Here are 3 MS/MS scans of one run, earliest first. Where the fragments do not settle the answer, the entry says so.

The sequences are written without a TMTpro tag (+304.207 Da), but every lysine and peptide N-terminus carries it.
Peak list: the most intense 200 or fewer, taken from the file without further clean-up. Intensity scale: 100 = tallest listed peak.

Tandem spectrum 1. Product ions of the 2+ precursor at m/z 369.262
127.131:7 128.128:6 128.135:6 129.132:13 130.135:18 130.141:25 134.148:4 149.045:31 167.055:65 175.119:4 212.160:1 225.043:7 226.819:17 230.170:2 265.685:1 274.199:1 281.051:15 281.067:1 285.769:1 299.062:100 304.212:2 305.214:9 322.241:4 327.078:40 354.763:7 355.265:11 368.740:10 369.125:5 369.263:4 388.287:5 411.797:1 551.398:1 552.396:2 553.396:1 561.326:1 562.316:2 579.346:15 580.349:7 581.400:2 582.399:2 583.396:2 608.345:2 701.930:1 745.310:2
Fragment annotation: none made
Possible identities: no reliable match
Neutral mass: 736.509 Da

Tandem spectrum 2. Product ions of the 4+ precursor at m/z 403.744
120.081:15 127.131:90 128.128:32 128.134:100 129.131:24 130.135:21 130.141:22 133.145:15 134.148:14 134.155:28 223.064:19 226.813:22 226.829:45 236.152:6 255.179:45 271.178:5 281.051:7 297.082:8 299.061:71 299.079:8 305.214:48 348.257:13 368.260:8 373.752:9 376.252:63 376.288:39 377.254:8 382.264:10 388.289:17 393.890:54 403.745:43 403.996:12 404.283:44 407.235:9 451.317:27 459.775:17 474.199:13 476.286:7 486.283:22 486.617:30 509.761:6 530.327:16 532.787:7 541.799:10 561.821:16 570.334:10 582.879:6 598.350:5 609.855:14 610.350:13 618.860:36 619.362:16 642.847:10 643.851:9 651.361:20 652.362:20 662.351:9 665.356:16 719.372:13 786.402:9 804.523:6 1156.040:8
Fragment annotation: 120.08 immonium F; 127.13 tag reporter; 128.13 tag reporter; 128.13 tag reporter; 129.13 tag reporter; 130.14 tag reporter; 130.14 tag reporter; 133.15 tag reporter; 134.15 tag reporter; 134.16 tag reporter; 255.18 y3+++; 305.21 cleaved tag; 348.26 a1; 373.75 y3-NH3++; 376.25 b1; 377.25 b1 isotope; 382.26 y3++; 403.75 p++++; 404.00 p++++ isotope; 451.32 y1; 459.78 y5-NH3++; 474.20 int. PGFGD; 530.33 b3; 561.82 y7-NH3++; 570.33 y7++; 609.86 y8-H2O++; 610.35 y8-NH3++; 618.86 y8++; 619.36 y8++ isotope
Possible identities:
  APGFGDRRK - 75%
Neutral mass: 1610.947 Da

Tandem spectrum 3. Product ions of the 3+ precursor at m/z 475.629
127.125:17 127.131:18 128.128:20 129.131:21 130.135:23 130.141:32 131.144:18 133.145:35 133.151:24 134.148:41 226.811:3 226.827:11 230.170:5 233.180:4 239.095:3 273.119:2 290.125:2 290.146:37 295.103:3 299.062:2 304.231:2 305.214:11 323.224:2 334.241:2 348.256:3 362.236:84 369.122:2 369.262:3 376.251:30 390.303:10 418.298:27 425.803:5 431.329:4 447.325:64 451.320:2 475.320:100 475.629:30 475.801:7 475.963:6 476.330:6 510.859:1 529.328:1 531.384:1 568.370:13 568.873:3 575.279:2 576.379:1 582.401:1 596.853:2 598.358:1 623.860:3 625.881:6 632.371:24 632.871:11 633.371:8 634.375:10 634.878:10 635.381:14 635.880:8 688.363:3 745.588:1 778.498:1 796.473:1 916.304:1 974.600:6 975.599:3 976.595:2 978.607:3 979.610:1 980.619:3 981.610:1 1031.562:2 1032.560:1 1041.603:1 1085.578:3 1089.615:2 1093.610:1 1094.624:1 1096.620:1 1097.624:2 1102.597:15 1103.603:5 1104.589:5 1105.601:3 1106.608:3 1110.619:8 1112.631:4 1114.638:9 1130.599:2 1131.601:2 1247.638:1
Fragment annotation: 127.13 tag reporter; 127.13 tag reporter; 128.13 tag reporter; 129.13 tag reporter; 130.14 tag reporter; 130.14 tag reporter; 131.14 tag reporter; 133.15 tag reporter; 133.15 tag reporter; 134.15 tag reporter; 273.12 y2-NH3; 290.15 y2; 305.21 cleaved tag; 369.26 b1++; 425.80 b2++; 475.63 p+++; 475.96 p+++ isotope; 510.86 b4++; 568.37 b5++; 568.87 b5++ isotope; 575.28 y5; 625.88 b6++; 688.36 y6
Possible identities:
  KILGDDR - 75%
Neutral mass: 1423.865 Da

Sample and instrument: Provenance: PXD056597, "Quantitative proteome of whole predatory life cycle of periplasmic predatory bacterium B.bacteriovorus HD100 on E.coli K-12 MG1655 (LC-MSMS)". The sample material stems from Bdellovibrio bacteriovorus HD100. Conditions of this sample: strain: HD100 and K-12 MG1655; material: cell pellet; genotype: wild type; medium: Ca/HEPES buffer. Peptides were generated by digestion with trypsin. Spectrometer: Orbitrap Fusion Lumos.